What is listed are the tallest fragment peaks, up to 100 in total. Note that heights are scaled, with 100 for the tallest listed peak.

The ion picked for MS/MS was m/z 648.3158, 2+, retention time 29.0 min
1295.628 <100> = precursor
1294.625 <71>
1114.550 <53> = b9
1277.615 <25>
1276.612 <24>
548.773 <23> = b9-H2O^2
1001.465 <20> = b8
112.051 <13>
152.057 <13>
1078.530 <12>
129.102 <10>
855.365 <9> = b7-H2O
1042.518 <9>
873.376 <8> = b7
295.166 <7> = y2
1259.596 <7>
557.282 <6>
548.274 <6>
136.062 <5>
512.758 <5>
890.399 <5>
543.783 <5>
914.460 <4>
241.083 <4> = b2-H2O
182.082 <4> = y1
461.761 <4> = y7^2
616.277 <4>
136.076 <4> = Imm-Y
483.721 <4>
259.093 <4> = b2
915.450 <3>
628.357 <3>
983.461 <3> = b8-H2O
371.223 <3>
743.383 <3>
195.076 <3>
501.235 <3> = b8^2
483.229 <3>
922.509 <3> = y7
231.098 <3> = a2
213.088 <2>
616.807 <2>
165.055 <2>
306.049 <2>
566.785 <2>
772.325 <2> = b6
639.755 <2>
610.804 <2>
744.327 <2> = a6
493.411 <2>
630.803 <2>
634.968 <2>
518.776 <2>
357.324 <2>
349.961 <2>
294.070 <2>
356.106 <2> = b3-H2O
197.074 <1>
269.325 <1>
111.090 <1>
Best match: EEDQRNTKLY
Certainty: firm
Other candidates: none found
Formula: C54H86N16O21
Precursor error: +1.3 ppm
Bonds covered: 6 of 9
From protein: Protein maestro (MRO, Q9BYG7)
Location: 219-228

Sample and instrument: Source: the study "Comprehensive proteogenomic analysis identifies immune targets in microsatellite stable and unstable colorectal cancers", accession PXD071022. Source organism: Homo sapiens. Experimental condition: material: primary tumor tissue (rectum); clinical group: rectum adenocarcinoma; extract: HLA class I peptides (W6/32 immunoprecipitation). Proteolytic digestion was not part of the sample preparation. Data acquired on Orbitrap Ascend.